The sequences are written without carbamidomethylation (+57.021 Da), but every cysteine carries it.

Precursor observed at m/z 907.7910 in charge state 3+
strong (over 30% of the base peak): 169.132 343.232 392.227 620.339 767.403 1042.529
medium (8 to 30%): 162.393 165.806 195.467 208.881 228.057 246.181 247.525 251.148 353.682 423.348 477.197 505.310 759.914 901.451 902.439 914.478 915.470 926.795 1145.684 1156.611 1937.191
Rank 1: (+27.99)-ILHIDFFQLFDDKEITM(+15.99)EVPVK
Confidence: possible
Other contenders: -
Measured neutral mass: 2720.351 Da
Labelled peaks:
246.181: y2
343.232: y3
392.227: b3
505.310: b4
620.339: b5
767.403: b6
914.478: b7
1042.529: b8
251.148: internal LH
477.197: internal TM(+15.99)EV

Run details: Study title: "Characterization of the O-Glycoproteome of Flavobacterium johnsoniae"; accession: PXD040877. Species sampled: Flavobacterium johnsoniae UW101. The sample: strain: UW101; material: soluble fraction; extract: SDS-PAGE gel bands, trypsin digest. The digesting enzyme was trypsin. Acquisition instrument: Orbitrap Fusion Lumos.